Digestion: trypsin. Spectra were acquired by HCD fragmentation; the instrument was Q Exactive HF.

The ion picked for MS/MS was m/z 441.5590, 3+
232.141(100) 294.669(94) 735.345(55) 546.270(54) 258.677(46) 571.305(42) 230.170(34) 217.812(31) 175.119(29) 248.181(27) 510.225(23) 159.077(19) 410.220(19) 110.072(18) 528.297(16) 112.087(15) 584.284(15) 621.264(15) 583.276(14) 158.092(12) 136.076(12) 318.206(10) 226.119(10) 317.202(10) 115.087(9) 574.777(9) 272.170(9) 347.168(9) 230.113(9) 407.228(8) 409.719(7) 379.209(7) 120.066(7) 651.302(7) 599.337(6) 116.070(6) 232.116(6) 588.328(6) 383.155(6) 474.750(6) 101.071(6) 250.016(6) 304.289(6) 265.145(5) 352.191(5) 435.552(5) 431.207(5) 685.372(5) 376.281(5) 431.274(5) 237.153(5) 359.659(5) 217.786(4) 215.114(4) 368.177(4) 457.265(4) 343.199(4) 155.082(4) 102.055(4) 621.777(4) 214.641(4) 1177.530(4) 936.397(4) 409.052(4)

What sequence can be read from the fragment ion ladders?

Precursor at m/z 441.5590 and 3+, hence neutral mass 1321.655 Da.

With water plus a proton (19.018) as the starting point, the y ladder from the C-terminus reads:
y1 175.119: +156.101 = R
y2 232.141: +57.022 = G
y3 347.168: +115.027 = D
y4 510.225: +163.057 = Y
y6 735.345: +225.120 = perhaps P + Q (order unknown)
Last y -> MH+ (whole peptide): 587.32 = a gap, not read here

b series | from N-terminus | start H+ (1.007):
b1 317.202: +316.195 = S with the terminal +229.16
b3 588.328: +271.126 = perhaps D + R (order unknown)
b4 685.372: +97.044 = P

Joining the ladders at b 685.372 and y 510.225: 128.07 = Q

What the steps support is [+229.1629]-S(271.126 Da)PQYDGR; they leave the rest open.

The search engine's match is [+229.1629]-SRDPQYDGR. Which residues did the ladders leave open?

- RD: calculated 271.128, observed 271.126
Its calculated mass is 1321.658 Da, and the precursor gives 1321.655.

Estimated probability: 0.99
Annotated peaks: [(101.071, "imm(Q)"), (112.087, "imm(R-NH3)"), (136.076, "imm(Y)"), (158.092, "y1-NH3"), (175.119, "y1"), (215.114, "y2-NH3"), (226.119, "internal PQ"), (230.170, "tag ion"), (232.141, "y2"), (237.153, "b2²⁺"), (294.669, "b3²⁺"), (317.202, "b1"), (343.199, "b4²⁺"), (347.168, "y3"), (359.659, "y6-NH3²⁺"), (368.177, "y6²⁺"), (407.228, "b5²⁺"), (435.552, "prec-H2O³⁺"), (510.225, "y4"), (546.270, "b7²⁺"), (571.305, "b3-NH3"), (574.777, "b8²⁺"), (588.328, "b3"), (621.264, "y5-NH3"), (685.372, "b4"), (735.345, "y6")]